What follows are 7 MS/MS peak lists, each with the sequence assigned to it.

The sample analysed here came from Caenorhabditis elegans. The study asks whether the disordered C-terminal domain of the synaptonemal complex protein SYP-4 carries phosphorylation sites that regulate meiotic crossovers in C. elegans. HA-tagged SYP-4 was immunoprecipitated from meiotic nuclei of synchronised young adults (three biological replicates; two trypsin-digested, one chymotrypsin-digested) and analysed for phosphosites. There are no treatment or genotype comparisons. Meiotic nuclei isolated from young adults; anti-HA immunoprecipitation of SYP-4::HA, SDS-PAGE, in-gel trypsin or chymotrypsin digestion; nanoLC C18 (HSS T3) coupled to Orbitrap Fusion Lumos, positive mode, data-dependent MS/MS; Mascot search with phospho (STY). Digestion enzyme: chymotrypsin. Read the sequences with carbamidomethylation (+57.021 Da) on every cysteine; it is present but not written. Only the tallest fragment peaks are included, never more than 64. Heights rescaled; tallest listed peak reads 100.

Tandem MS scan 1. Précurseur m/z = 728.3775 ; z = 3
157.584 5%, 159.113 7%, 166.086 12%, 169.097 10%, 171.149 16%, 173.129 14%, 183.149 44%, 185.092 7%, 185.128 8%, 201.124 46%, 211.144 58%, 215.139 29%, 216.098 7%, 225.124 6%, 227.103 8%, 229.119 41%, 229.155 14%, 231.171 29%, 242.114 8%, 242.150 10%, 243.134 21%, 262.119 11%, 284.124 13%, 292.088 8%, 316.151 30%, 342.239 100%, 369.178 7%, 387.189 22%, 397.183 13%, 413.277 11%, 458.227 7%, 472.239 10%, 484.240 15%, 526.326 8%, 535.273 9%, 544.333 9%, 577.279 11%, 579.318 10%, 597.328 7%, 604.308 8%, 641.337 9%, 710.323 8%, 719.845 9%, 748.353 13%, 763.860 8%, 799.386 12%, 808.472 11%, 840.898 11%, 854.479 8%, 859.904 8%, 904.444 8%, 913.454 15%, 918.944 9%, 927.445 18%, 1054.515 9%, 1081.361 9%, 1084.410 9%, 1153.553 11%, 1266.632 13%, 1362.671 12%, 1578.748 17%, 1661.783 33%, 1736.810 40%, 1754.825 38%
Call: VELSKSQDHEIGDGTTGVVVL
Probability correct: 90%
Calculated mass: 2182.1117 Da | Share of listed intensity explained: 29% | Peptide ends: one end was not made by the enzyme
Peak assignments:
m/z 201.124: a2
m/z 229.119: b2
m/z 231.171: y2
m/z 577.279: b10++
m/z 719.845: b13++
m/z 748.353: b14++
m/z 840.898: b16-NH3++
m/z 918.944: b18-NH3++
m/z 927.445: b18++
m/z 1153.553: b10
m/z 1266.632: b11
m/z 1578.748: b15-H2O
m/z 1736.810: b17-H2O
m/z 1754.825: b17

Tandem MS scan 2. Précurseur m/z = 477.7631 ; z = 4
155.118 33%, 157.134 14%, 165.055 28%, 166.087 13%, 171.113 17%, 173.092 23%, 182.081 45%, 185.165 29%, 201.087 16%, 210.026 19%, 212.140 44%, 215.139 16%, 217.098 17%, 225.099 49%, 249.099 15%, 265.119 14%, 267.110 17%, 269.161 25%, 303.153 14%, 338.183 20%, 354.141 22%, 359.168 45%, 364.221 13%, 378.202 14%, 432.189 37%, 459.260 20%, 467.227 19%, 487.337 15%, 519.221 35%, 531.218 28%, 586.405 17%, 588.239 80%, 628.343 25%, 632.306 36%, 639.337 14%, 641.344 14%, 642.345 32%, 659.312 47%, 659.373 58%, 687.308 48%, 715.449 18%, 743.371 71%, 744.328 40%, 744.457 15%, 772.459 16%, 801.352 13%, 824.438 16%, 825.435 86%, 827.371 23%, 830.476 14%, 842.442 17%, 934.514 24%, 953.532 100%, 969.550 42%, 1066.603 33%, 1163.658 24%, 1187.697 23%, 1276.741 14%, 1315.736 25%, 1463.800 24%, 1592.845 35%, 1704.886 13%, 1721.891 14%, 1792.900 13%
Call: GGSKASKKPQPPILSHEF
Probability correct: 90%
Calculated mass: 1907.0265 Da | Share of listed intensity explained: 15% | Peptide ends: one end was not made by the enzyme
Peak assignments:
m/z 166.087: y1
m/z 432.189: y3
m/z 519.221: y4
m/z 632.306: y5
m/z 824.438: y7-H2O
m/z 842.442: y7
m/z 969.550: b10
m/z 1066.603: b11
m/z 1163.658: b12
m/z 1276.741: b13

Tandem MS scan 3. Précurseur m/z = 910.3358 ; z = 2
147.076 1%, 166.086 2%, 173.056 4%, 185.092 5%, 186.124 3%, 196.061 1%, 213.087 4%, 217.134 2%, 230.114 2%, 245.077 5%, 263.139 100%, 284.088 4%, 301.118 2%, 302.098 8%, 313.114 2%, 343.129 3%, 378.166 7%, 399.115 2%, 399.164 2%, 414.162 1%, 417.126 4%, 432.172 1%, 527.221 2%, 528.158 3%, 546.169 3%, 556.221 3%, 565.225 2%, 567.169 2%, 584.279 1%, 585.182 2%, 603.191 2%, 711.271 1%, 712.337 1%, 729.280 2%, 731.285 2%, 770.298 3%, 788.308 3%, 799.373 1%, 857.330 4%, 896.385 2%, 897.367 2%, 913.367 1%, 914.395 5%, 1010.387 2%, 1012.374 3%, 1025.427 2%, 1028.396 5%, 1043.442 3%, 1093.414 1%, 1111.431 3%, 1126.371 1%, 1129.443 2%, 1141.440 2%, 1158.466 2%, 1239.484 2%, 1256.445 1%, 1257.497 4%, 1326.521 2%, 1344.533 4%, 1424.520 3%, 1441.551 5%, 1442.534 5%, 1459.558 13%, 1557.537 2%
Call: DGEDEGKGS[Phospho]GNTQSDPF
Probability correct: 98%
Calculated mass: 1818.6581 Da | Share of listed intensity explained: 74%
Peak assignments:
m/z 166.086: y1
m/z 173.056: b2
m/z 185.092: int(DP-CO)
m/z 186.124: int(GK)
m/z 213.087: int(DP)
m/z 230.114: int(TQ)
m/z 245.077: int(ED)
m/z 263.139: y2
m/z 284.088: b3-H2O
m/z 302.098: b3
m/z 378.166: y3
m/z 399.115: b4-H2O
m/z 417.126: b4
m/z 432.172: int(TQSD)
m/z 528.158: b5-H2O
m/z 546.169: b5
m/z 565.225: b12-H3PO4++
m/z 585.182: b6-H2O
m/z 603.191: b6
m/z 731.285: b7
m/z 770.298: b8-H2O
m/z 788.308: b8
m/z 857.330: b9-H3PO4
m/z 1028.396: b11-H3PO4
m/z 1126.371: b11
m/z 1129.443: b12-H3PO4
m/z 1257.497: b13-H3PO4
m/z 1344.533: b14-H3PO4
m/z 1459.558: b15-H3PO4
m/z 1557.537: b15

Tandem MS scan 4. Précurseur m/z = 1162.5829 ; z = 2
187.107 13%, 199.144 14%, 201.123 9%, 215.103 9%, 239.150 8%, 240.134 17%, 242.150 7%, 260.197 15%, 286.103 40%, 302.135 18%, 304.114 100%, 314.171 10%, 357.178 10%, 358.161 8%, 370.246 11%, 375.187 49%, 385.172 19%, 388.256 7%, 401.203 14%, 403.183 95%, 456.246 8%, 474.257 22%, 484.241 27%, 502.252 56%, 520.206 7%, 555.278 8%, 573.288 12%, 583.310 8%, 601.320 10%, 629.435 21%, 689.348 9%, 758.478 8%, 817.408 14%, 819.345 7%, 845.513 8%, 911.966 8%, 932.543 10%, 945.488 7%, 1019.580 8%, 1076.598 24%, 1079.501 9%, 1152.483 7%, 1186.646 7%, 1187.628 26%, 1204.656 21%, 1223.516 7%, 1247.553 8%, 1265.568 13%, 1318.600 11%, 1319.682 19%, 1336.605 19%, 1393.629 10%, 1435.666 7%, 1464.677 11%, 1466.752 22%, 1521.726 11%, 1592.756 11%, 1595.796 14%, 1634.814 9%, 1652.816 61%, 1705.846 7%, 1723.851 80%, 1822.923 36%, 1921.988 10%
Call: TSDVVVAGEFDQGSSSEKIQKL
Probability correct: 99%
Calculated mass: 2323.1543 Da | Share of listed intensity explained: 81% | Peptide ends: one end was not made by the enzyme
Peak assignments:
m/z 187.107: int(DV-CO)
m/z 199.144: int(VV)
m/z 215.103: int(DV)
m/z 242.150: int(IQ)
m/z 260.197: y2
m/z 286.103: b3-H2O
m/z 302.135: int(SDV)
m/z 304.114: b3
m/z 314.171: int(DVV)
m/z 357.178: int(VAGE)
m/z 370.246: y3-H2O
m/z 375.187: a4
m/z 385.172: b4-H2O
m/z 388.256: y3
m/z 401.203: int(SDVV)
m/z 403.183: b4
m/z 474.257: a5
m/z 484.241: b5-H2O
m/z 502.252: b5
m/z 520.206: int(EFDQ)
m/z 583.310: b6-H2O
m/z 601.320: b6
m/z 629.435: y5
m/z 758.478: y6
m/z 845.513: y7
m/z 911.966: y17++
m/z 932.543: y8
m/z 1019.580: y9
m/z 1076.598: y10
m/z 1186.646: y11-H2O
m/z 1187.628: y11-NH3
m/z 1204.656: y11
m/z 1319.682: y12
m/z 1466.752: y13
m/z 1595.796: y14
m/z 1634.814: y15-H2O
m/z 1652.816: y15
m/z 1705.846: y16-H2O
m/z 1723.851: y16
m/z 1822.923: y17
m/z 1921.988: y18

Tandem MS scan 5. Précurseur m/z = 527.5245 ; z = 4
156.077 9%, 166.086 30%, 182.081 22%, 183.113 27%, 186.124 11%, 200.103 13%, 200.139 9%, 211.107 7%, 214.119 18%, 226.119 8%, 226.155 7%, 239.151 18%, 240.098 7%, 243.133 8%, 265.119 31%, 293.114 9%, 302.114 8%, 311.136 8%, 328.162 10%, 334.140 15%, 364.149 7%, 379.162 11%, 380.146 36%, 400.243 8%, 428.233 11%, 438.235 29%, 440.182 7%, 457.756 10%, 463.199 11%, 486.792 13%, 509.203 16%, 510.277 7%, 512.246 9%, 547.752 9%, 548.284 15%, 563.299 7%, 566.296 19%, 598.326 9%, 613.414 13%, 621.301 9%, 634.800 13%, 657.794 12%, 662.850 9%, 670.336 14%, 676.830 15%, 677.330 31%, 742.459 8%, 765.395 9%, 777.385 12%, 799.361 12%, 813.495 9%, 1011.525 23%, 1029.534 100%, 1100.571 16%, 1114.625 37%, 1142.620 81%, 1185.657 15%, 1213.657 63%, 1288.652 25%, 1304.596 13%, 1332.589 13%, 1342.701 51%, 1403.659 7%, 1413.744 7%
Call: KRSKLEGDDLAEAQQKGSF
Probability correct: 99%
Calculated mass: 2106.0705 Da | Share of listed intensity explained: 56% | Peptide ends: one end was not made by the enzyme
Peak assignments:
m/z 166.086: y1
m/z 186.124: int(KG)
m/z 200.103: int(AQ)
m/z 211.107: y4-NH3++
m/z 243.133: int(LE)
m/z 328.162: int(AQQ)
m/z 400.243: b7++
m/z 438.235: y4
m/z 457.756: b8++
m/z 548.284: y5-H2O
m/z 563.299: b10-NH3++
m/z 566.296: y5
m/z 598.326: b11-H2O++
m/z 613.414: b5
m/z 662.850: b12-H2O++
m/z 677.330: y6-NH3
m/z 742.459: b6
m/z 765.395: y7
m/z 1011.525: b9-H2O
m/z 1029.534: b9
m/z 1114.625: a10
m/z 1142.620: b10
m/z 1185.657: a11
m/z 1213.657: b11
m/z 1342.701: b12
m/z 1413.744: b13

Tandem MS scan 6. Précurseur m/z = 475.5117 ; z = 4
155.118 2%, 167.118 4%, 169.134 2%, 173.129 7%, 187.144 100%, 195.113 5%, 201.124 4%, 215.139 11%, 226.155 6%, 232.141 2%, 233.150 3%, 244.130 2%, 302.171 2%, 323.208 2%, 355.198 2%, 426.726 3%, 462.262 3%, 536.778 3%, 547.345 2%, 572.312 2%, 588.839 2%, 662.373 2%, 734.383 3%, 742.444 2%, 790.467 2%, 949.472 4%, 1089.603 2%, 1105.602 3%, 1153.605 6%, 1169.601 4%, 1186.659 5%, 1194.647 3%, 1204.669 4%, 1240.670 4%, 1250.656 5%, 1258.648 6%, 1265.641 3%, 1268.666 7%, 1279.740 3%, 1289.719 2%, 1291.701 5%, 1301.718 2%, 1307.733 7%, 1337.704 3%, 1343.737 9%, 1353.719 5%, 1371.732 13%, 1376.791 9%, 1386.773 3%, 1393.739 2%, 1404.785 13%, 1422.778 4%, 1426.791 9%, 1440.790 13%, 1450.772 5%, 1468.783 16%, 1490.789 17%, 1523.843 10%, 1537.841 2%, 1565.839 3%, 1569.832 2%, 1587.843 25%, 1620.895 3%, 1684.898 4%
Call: TIPPPKEQM[Oxidation]AKDKVSLT
Probability correct: 99%
Calculated mass: 1898.0183 Da | Share of listed intensity explained: 54% | Peptide ends: one end was not made by the enzyme
Peak assignments:
m/z 167.118: int(PP-CO)
m/z 173.129: int(SL-CO)
m/z 187.144: a2
m/z 195.113: int(PP)
m/z 201.124: int(SL)
m/z 215.139: b2
m/z 226.155: int(PK)
m/z 233.150: y2
m/z 244.130: int(KD)
m/z 302.171: y3-H2O
m/z 323.208: int(PPK)
m/z 355.198: int(PKE)
m/z 547.345: y5
m/z 662.373: y6
m/z 790.467: y7
m/z 1265.641: y11
m/z 1393.739: y12
m/z 1426.791: y13-CH4SO
m/z 1490.789: y13
m/z 1523.843: y14-CH4SO
m/z 1569.832: y14-H2O
m/z 1587.843: y14
m/z 1620.895: y15-CH4SO
m/z 1684.898: y15

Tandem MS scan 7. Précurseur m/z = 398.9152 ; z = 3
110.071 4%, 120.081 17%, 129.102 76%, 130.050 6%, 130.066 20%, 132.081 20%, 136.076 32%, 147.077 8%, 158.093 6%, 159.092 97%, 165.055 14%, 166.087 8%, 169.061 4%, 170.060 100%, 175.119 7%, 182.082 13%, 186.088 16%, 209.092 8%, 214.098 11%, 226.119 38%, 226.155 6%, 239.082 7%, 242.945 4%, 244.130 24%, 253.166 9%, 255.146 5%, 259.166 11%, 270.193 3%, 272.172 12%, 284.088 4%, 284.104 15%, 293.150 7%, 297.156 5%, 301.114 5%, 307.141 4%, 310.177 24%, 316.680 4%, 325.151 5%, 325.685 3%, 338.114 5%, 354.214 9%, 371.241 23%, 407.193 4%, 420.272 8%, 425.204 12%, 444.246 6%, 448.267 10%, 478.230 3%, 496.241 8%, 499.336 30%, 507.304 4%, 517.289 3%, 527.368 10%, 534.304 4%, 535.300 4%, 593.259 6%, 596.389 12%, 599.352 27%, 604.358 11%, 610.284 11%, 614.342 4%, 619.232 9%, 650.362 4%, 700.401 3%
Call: LRTLDPKVPR
Probability correct: 99%
Calculated mass: 1193.7244 Da | Share of listed intensity explained: 16% | Peptide ends: one end was not made by the enzyme
Peak assignments:
m/z 158.093: y1-NH3
m/z 175.119: y1
m/z 253.166: b2-NH3
m/z 255.146: y2-NH3
m/z 270.193: b2
m/z 272.172: y2
m/z 354.214: b3-NH3
m/z 371.241: b3
m/z 499.336: y4
m/z 596.389: y5
m/z 599.352: b5